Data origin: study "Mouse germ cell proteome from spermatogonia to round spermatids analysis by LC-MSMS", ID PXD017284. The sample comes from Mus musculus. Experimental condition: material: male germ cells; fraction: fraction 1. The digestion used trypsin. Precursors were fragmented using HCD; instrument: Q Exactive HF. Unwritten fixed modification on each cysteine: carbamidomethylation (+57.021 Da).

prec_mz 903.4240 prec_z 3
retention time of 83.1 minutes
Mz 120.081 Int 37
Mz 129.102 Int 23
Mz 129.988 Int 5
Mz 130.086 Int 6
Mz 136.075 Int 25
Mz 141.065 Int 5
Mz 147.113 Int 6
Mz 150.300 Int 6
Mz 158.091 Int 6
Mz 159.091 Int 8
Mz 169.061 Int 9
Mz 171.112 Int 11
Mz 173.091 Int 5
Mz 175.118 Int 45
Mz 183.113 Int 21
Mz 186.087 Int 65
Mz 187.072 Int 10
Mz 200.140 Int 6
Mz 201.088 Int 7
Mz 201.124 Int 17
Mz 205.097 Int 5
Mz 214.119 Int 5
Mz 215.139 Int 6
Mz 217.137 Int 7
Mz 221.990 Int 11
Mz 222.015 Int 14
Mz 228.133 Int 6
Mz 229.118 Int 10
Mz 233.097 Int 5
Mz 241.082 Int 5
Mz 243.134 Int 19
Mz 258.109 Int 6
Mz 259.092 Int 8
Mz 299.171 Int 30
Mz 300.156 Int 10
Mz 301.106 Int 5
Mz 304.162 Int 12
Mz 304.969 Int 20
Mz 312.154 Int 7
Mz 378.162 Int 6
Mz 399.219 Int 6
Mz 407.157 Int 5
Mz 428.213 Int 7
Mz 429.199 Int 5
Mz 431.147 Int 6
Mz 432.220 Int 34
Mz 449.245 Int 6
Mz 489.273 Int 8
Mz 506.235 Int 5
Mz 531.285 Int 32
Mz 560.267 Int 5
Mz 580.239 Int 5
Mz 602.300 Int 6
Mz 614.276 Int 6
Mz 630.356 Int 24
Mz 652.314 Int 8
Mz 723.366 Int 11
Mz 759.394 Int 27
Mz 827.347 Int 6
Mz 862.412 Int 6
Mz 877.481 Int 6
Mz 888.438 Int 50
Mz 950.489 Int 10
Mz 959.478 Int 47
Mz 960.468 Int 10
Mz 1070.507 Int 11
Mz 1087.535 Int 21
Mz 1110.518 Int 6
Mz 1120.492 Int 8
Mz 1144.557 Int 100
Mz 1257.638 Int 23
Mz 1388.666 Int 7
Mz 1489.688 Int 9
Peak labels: 175.118 y1 +R, 304.162 y2 +E, 432.220 y3 +Q, 531.285 y4 +V, 630.356 y5 +V, 759.394 y6 +E, 888.438 y7 +E, 959.478 y8 +A, 1087.535 y9 +Q, 1144.557 y10 +G, 1257.638 y11 +L, 1388.666 y12 +M, 186.087 b2 +AN, 299.171 b3 +L, 428.213 b4 +E, 614.276 b6 +GE, 1070.507 y9-NH3, 169.061 b2-NH3, 827.347 b8-NH3, 158.091 a2, 171.112 internal LG, 173.091 internal AE-CO, 183.113 internal VT-H2O, 187.072 internal EG, 200.140 internal NL-CO, 201.088 internal AE, 201.124 internal VT, 215.139 internal LE-CO, 228.133 internal NL, 229.118 internal EV, 233.097 internal TM, 241.082 internal EE-H2O, 243.134 internal LE, 258.109 internal QE, 259.092 internal EE, 300.156 internal LEG, 378.162 internal ETF, 429.199 internal LEGE, 120.081 F immonium
Rank 1: ANLEGEETFEVTMLGQAEEVVQER
Match probability: 0.99
Mods: none | Molecular formula: C114H182N30O44S | Precursor error: -5.4 ppm | Backbone bonds with an ion: 16 of 23 | Precursor neutral mass: 2707.250 Da | Specificity: one end was not made by the enzyme | Residues whose order the peaks leave open: A1-N2, G5-E6, E7-T12